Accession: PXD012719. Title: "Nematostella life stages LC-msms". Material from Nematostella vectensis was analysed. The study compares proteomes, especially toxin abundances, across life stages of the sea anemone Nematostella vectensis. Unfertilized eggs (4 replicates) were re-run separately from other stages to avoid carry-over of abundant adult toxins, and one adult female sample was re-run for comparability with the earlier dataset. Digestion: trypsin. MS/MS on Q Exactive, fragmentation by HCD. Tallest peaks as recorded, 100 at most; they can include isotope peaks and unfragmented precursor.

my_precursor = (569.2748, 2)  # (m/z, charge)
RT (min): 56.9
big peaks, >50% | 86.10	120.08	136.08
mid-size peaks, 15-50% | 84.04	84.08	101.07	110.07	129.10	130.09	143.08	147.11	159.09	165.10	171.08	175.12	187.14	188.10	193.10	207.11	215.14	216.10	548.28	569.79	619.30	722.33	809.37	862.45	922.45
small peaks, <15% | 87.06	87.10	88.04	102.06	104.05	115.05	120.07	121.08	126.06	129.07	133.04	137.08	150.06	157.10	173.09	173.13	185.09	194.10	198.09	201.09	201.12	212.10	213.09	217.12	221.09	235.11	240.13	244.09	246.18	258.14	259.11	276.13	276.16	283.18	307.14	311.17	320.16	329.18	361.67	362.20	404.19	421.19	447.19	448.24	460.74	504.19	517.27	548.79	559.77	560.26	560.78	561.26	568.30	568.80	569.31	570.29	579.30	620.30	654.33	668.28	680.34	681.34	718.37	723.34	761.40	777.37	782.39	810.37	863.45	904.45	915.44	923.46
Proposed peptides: {"NTLSPSFDEK": 0.99}
Monoisotopic mass: 1136.5350 Da
Precursor mass error: +0.1 ppm
Intensity explained: 44%
From protein: Uncharacterized protein (NEMVEDRAFT_v1g247335, A7STM9)
Position in protein: 691-700
Species: Nematostella vectensis
Labelled peaks:
147.11	y(1)
276.16	y(2)
722.33	y(6)
361.67	y(6)^2+
809.37	y(7)
922.45	y(8)
216.10	b(2)
329.18	b(3)
129.10	y(1)-H2O
130.09	y(1)-NH3
258.14	y(2)-H2O
198.09	b(2)-H2O
311.17	b(3)-H2O
87.06	a(1)
188.10	a(2)
560.26	precursor-H2O^2+
447.19	PSFD internal
84.04	immonium E-H2O
84.08	immonium K-NH3
86.10	immonium L/I
88.04	immonium D
102.06	immonium E
120.08	immonium F
87.10	immonium L/I M+1
121.08	immonium F M+1
723.34	y(6) M+1
810.37	y(7) M+1
923.46	y(8) M+1